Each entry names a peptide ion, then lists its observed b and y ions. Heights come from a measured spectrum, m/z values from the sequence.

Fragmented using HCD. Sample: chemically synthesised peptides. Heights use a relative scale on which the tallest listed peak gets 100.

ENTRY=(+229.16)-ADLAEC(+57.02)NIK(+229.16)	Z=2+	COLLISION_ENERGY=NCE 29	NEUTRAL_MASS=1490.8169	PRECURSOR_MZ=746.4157
301.207/28 b1,
376.276/60 y1,
416.234/100 b2,
489.360/17 y2,
529.318/39 b3,
600.355/31 b4,
603.403/16 y3,
729.398/38 b5,
763.433/41 y4,
889.429/10 b6,
892.476/31 y5,
963.513/43 y6,
1003.472/30 b7,
1076.597/74 y7,
1116.556/31 b8,
1191.624/31 y8
END

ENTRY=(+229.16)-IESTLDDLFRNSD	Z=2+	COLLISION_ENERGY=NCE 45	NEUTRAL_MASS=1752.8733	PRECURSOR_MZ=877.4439
134.045/5 y1,
221.077/10 y2,
335.120/9 y3,
343.254/89 b1,
376.190/7 y6(2+),
472.297/92 b2,
491.221/23 y4,
559.329/49 b3,
638.289/14 y5,
660.377/75 b4,
751.373/100 y6,
773.461/15 b5,
866.400/44 y7,
888.488/35 b6,
1003.515/96 b7,
1411.634/6 y12
END

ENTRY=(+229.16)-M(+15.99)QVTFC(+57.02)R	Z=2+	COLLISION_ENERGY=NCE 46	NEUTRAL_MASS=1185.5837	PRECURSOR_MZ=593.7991
175.119/100 y1,
335.150/18 y2,
377.206/11 b1,
482.218/36 y3,
505.264/19 b2,
583.266/20 y4,
604.333/6 b3,
682.334/16 y5,
705.380/5 b4,
810.393/25 y6
END

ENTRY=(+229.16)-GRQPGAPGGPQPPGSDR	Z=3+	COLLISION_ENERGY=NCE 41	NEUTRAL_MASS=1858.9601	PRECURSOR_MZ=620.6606
175.119/65 y1,
222.150/16 b2(2+),
266.130/9 y5(2+),
286.179/8 b3(2+),
287.192/2 b1,
290.146/3 y2,
314.656/19 y6(2+),
334.706/1 b4(2+),
363.216/14 b5(2+),
377.178/3 y3,
398.735/17 b6(2+),
427.212/1 y8(2+),
434.199/11 y4,
443.293/14 b2,
447.261/6 b7(2+),
475.772/15 b8(2+),
504.283/69 b9(2+),
531.252/48 y5,
532.760/6 y11(2+),
552.809/17 b10(2+),
568.278/16 y12(2+),
571.351/5 b3,
616.839/47 b11(2+),
628.305/100 y6,
645.315/1 y14(2+),
665.365/2 b12(2+),
725.426/9 b5,
756.363/6 y7,
796.463/19 b6,
843.431/9 b16(2+),
853.416/28 y8,
910.438/9 y9,
950.537/4 b8,
967.459/19 y10,
1007.558/16 b9,
1064.512/26 y11,
1104.611/1 b10,
1135.549/2 y12,
1192.571/3 y13,
1232.670/6 b11,
1289.623/11 y14
END

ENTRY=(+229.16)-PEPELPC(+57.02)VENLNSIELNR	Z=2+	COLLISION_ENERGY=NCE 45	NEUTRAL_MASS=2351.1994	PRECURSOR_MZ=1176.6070
175.119/52 y1,
289.162/10 y2,
327.223/5 b1,
402.246/30 y3,
456.266/100 b2,
531.289/9 y4,
553.318/11 b3,
644.373/9 y5,
682.361/94 b4,
731.405/11 y6,
795.445/55 b5,
845.448/8 y7,
892.498/2 b6,
958.532/5 y8,
1052.528/13 b7,
1072.575/13 y9,
1151.597/4 b8,
1201.617/5 y10,
1280.639/2 b9,
1300.686/4 y11,
1460.716/3 y12,
1557.769/12 y13,
1670.853/4 y14,
1896.948/4 y16
END

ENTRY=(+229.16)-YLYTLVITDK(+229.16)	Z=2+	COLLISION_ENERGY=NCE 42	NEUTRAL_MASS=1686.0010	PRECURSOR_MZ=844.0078
376.276/74 y1,
393.234/100 b1,
491.303/14 y2,
506.318/53 b2,
592.350/23 y3,
669.381/29 b3,
705.434/18 y4,
770.429/32 b4,
804.503/9 y5,
883.513/18 b5,
917.587/4 y6,
982.581/10 b6,
1018.635/3 y7,
1095.665/2 b7,
1181.698/3 y8,
1311.740/1 b9
END

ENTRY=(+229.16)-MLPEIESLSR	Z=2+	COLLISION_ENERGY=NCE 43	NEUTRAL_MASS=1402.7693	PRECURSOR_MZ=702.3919
175.119/34 y1,
262.151/7 y2,
361.211/100 b1,
375.235/6 y3,
462.267/33 y4,
474.295/56 b2,
591.310/5 y5,
700.390/48 b4,
704.394/23 y6,
813.474/12 b5,
833.436/6 y7,
930.489/44 y8,
942.517/12 b6,
1029.549/6 b7,
1043.573/14 y9
END

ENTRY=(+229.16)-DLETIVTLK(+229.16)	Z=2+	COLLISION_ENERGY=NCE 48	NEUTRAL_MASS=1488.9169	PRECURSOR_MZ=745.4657
345.197/100 b1,
376.276/29 y1,
458.281/25 b2,
489.360/10 y2,
587.324/48 b3,
590.407/10 y3,
688.371/35 b4,
689.476/4 y4,
801.456/9 b5,
900.524/3 b6
END

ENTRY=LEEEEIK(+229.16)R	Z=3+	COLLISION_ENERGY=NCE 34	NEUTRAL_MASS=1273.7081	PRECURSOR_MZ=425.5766
175.119/8 y1,
243.134/8 b2,
266.692/2 y2(2+),
323.234/6 y3(2+),
387.755/10 y4(2+),
452.277/19 y5(2+),
516.798/97 y6(2+),
581.319/100 y7(2+)
END

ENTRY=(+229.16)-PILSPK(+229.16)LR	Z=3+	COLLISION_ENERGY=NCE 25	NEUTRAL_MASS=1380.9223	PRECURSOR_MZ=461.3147
175.119/78 y1,
288.203/3 y2,
371.760/9 y4(2+),
415.276/6 y5(2+),
440.307/24 b2,
471.819/8 y6(2+),
528.361/6 y7(2+),
547.871/55 b6(2+),
553.391/23 b3,
604.413/100 b7(2+),
640.423/14 b4,
829.546/4 y5,
942.630/3 y6,
1055.714/1 y7
END

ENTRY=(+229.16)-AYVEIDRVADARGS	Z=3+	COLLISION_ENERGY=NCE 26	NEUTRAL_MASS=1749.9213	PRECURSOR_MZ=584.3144
301.207/4 b1,
319.172/4 y3,
416.225/100 y8(2+),
464.271/6 b2,
473.739/3 y9(2+),
530.281/17 y10(2+),
563.339/9 b3,
594.802/2 y11(2+),
692.382/18 b4,
716.885/2 b11(2+),
725.868/4 y13(2+),
805.466/2 b5,
920.493/28 b6
END

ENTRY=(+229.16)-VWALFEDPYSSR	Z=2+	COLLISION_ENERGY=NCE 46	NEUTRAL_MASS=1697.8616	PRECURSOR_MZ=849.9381
175.119/33 y1,
262.151/8 y2,
329.239/64 b1,
349.183/7 y3,
512.246/4 y4,
515.318/35 b2,
586.355/36 b3,
609.299/100 y5,
699.439/17 b4,
724.326/1 y6,
846.508/3 b5,
975.550/1 b6,
1090.577/3 b7
END

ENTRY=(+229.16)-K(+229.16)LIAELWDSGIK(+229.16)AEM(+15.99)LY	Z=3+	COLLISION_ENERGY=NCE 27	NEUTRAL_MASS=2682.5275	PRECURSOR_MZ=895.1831
295.165/10 y2,
407.302/14 b3(2+),
442.201/14 y3,
442.820/11 b4(2+),
507.342/46 b5(2+),
563.884/79 b6(2+),
571.243/7 y4,
585.326/7 y8(2+),
628.842/10 y9(2+),
656.923/39 b7(2+),
714.437/100 b8(2+),
757.953/34 b9(2+),
786.464/37 b10(2+),
843.006/44 b11(2+),
999.538/27 y6,
1021.635/34 b12(2+),
1057.153/14 b13(2+),
1121.674/27 b14(2+),
1126.760/14 b6,
1169.644/13 y8,
1195.192/14 b15(2+),
1256.676/23 y9,
1371.703/18 y10
END